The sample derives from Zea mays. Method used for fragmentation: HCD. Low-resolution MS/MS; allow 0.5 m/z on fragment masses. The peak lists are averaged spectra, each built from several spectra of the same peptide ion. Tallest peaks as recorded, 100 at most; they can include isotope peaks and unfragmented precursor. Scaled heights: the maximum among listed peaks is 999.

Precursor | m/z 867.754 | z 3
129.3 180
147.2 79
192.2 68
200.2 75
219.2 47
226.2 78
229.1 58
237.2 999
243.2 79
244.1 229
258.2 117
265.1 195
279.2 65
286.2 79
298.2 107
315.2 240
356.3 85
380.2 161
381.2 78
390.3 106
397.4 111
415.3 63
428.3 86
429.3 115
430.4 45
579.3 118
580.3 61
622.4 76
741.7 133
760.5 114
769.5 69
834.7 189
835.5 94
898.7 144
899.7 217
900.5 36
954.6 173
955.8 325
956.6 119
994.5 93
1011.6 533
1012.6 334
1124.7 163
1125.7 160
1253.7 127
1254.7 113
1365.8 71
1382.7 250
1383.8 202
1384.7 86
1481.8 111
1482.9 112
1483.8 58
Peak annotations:
y1 +K: 147.2
y3 +NE: 390.3
y6 +EQL: 760.5
y8 +GH: 954.6
y9 +G: 1011.6
y10 +I: 1124.7
y11 +E: 1253.7
y12 +E: 1382.7
y13 +V: 1481.8
y14++ +W: 834.7
y16++ +LE: 955.8
b2 +TY: 265.1
b3 +D: 380.2
b5 +QA: 579.3
y2-H2O: 258.2
y9-NH3: 994.5
y12-NH3: 1365.8
a2: 237.2
y13++ or y19+++: 741.7
y9 iso1: 1012.6
y11 iso1: 1254.7
y12 iso1: 1383.8
y13 iso1: 1482.9
Sequence: TYDQAILEWVEEIGGHEQLNEK, 99%
Modifications: none | Formula: C115H173N29O40 | Explained intensity: 62% | Cleavages seen: 14 of 21